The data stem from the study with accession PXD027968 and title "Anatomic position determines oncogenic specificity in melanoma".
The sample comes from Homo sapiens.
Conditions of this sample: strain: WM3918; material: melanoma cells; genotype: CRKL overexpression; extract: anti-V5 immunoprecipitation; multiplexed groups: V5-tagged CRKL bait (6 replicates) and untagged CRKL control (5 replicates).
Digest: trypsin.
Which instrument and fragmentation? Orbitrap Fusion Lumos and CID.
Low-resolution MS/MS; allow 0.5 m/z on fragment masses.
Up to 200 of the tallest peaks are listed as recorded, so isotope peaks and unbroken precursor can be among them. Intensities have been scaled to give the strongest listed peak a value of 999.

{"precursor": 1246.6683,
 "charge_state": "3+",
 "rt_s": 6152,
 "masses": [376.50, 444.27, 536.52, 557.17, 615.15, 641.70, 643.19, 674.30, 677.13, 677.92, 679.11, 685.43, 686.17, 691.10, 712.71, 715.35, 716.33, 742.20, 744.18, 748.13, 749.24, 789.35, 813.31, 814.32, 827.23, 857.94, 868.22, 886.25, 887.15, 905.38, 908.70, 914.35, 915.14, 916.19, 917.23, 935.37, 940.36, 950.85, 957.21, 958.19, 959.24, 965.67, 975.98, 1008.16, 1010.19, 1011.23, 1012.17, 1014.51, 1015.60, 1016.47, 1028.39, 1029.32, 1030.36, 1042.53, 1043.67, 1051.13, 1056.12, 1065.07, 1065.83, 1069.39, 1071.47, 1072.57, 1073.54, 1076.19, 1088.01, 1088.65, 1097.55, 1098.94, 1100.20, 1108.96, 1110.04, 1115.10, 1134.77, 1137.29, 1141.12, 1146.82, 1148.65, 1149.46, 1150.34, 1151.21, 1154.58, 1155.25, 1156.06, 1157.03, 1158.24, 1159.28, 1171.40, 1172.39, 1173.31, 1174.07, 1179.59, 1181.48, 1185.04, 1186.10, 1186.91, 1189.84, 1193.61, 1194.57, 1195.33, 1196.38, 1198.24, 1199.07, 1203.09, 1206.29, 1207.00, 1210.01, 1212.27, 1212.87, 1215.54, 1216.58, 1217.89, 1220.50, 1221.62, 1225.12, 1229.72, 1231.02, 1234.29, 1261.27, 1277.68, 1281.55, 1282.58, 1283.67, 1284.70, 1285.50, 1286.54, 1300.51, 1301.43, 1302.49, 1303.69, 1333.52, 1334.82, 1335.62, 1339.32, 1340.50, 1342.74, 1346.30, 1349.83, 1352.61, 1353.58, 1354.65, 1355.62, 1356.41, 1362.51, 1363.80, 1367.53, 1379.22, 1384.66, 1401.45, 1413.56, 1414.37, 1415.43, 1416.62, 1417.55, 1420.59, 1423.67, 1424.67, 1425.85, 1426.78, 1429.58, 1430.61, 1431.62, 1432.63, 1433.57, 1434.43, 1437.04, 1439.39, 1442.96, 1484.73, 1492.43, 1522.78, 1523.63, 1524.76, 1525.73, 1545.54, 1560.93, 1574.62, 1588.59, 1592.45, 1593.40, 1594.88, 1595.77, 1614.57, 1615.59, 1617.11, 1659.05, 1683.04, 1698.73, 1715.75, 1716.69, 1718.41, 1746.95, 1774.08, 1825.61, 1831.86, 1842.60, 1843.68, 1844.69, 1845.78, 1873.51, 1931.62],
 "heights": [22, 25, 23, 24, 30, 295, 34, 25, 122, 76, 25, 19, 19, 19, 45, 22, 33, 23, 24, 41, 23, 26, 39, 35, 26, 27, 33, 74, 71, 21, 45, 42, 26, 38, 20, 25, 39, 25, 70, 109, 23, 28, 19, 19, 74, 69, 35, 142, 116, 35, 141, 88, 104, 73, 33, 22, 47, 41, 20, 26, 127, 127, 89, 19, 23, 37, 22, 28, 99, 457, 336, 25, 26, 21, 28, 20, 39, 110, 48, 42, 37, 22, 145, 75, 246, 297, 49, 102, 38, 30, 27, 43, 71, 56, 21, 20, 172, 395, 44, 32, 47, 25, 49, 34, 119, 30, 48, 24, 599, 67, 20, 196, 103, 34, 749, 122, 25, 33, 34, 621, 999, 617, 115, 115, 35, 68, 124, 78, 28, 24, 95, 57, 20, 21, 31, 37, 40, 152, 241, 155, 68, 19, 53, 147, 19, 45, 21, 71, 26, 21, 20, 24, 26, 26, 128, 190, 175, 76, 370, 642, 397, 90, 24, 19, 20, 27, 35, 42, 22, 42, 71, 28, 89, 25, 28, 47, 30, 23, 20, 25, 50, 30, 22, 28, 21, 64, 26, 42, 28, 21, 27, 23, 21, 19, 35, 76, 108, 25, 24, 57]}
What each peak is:
ion	m/z
y7	1014.51
y8 +G	1071.47
y10 +PL	1281.55
y11 +A	1352.61
y11^2	677.13
y12 +A	1423.67
y13 +V	1522.78
b2 +[TMT6plex]-TL	444.27
b3 +L	557.17
b4 +Q	685.43
b5 +Q	813.31
b6 +T	914.35
b7 +Q	1042.53
b9 +EE	1300.51
b10 +E	1429.58
b18^2	1108.96
b19^2 +V	1158.24
b20^2 +A	1193.61
b9-H2O	1282.58
b24-H2O^2	1353.58
y7 isotope	1015.60
b7 isotope	1043.67
b9-H2O isotope	1283.67
Peptide call: [TMT6plex]-TLLQQTQEEEPSTQSSQAVAAPLGPLLDEAK[TMT6plex]
Posterior probability: 90%
PTMs: a TMT 6/10/11-plex tag on the N-terminus and a TMT 6/10/11-plex tag on K31
Elemental formula: C156[13C]8H271N39[15N]2O57
Theoretical neutral mass: 3736.9777 Da
Error: +1.4 ppm
Explained intensity: 29%
Cleavages seen: 14 of 30
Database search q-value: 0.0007
From protein: tRNA endonuclease ANKZF1 (ANKZF1, Q9H8Y5)
Residues: 457-487
Organism: Homo sapiens